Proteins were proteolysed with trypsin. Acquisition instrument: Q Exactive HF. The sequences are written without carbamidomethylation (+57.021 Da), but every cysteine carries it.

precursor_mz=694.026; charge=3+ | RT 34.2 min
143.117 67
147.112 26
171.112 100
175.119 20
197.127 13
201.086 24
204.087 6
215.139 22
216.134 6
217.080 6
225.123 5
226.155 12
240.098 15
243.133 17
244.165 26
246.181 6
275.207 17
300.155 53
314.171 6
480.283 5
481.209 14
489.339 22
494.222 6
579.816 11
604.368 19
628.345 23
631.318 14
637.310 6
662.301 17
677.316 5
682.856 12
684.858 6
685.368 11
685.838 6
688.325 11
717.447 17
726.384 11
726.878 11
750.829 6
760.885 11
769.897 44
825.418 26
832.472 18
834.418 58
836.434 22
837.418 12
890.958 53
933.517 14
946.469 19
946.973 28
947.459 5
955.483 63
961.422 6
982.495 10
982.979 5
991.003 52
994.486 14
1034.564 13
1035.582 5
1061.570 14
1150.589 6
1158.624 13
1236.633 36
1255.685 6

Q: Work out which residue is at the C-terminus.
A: K, that is, lysine.

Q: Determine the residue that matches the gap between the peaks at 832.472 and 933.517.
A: The interval measures 101.045 and matches threonine (T), residue mass 101.048.

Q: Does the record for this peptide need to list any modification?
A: The answer is no.

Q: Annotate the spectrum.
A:
mz,ion
147.112,y1
275.207,y2
489.339,y4
604.368,y5
717.447,y6
832.472,y7
933.517,y8
1034.564,y9
1236.633,y11
682.856,y12^2
726.384,y13^2
769.897,y14^2
834.418,y15^2
890.958,y16^2
955.483,y17^2
991.003,y18^2
171.112,b2
300.155,b3
760.885,y14-H2O^2
825.418,y15-H2O^2
946.469,y17-H2O^2
946.973,y17-NH3^2
982.495,y18-NH3^2
143.117,a2
197.127,internal TL-H2O
201.086,internal AE
215.139,internal TL
216.134,internal SK
217.080,internal ES
225.123,internal EL-H2O
243.133,internal EL
314.171,internal AEL

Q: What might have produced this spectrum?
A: VAELESSKSDTTDLDTLKK
Est. probability: 0.99
Other contenders: n/a

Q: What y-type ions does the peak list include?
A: y1, y2, y4, y5, y6, y7, y8, y9, y11, y12, y13, y14, y15, y16, y17 and y18.

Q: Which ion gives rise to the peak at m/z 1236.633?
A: The peak at m/z 1236.633 is the ion y11, which here means the last 11 residues (SDTTDLDTLKK), charge 1+.

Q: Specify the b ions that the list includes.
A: b2 and b3.